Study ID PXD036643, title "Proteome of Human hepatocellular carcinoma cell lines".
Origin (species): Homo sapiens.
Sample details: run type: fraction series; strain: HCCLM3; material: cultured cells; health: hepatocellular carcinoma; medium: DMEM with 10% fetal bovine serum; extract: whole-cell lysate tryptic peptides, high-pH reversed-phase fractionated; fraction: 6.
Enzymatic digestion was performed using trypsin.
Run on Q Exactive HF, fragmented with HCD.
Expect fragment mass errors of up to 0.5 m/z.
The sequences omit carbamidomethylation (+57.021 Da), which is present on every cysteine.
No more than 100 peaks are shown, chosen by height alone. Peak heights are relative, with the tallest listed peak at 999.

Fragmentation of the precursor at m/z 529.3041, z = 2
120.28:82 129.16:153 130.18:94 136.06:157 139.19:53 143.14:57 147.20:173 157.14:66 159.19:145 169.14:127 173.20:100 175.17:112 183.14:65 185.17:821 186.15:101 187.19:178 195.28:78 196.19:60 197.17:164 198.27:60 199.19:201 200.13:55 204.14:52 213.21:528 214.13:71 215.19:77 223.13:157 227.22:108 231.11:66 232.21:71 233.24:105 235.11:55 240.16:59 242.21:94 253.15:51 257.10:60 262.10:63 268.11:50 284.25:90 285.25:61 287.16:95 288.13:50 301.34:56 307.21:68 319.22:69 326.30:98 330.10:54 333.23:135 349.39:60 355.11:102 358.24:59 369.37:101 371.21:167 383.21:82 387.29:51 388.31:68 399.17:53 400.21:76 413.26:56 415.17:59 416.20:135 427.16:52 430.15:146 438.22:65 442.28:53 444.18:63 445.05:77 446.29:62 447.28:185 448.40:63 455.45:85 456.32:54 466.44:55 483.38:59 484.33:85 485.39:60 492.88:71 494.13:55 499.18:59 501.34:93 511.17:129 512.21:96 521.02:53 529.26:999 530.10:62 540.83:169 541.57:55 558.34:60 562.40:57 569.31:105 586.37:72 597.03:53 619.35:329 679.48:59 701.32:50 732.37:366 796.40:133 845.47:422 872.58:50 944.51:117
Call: IVILGDNWK
Chance of being right: 0.98
PTMs: none
Chemical formula: C50H80N12O13
Calculated monoisotopic mass: 1056.5968 Da
Intensity explained: 32%
Bonds covered: 8 of 8
Observed mass: 1056.594 Da
Peak identities:
- y(1)-H2O, 129.16
- y(1), 147.20
- imm. W, 159.19
- a(2), 185.17
- b(2)-H2O, 195.28
- b(2), 213.21
- b(3), 326.30
- y(2), 333.23
- y(3), 447.28
- y(3) M+1, 448.40
- y(4), 562.40
- y(5), 619.35
- y(6), 732.37
- y(7), 845.47
- y(8), 944.51